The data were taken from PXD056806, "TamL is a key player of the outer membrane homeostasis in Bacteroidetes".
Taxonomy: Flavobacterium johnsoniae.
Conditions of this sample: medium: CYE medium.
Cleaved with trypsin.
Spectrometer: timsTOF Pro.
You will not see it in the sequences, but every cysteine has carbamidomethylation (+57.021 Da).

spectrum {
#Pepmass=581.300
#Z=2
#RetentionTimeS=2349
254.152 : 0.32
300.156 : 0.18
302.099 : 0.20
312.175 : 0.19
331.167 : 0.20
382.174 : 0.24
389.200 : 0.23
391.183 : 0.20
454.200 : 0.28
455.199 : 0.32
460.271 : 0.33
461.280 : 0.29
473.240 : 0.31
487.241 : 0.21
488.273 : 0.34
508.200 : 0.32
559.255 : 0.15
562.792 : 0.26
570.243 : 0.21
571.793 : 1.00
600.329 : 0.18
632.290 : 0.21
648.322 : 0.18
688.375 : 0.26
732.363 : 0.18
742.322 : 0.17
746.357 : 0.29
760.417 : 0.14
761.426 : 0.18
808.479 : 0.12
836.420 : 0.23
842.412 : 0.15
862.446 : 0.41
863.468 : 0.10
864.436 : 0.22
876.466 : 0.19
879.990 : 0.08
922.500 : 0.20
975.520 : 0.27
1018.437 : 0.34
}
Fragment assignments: 300.156 (b(3)+) | 488.273 (y(4)+) | 648.322 (y(5)+) | 862.446 (y(7)+) | 975.520 (y(8)+)
Proposed peptide: ADLTLCVNQK (90%)
Modified residues: only the fixed ones
Chemical formula: C48H84N14O17S
Theoretical neutral mass: 1160.5860 Da
Matched intensity: 14%
Backbone bonds with an ion: 4 of 9
Neutral mass: 1160.585 Da
Residues the ladder does not order: A1-D2, T4-L5, V7-K10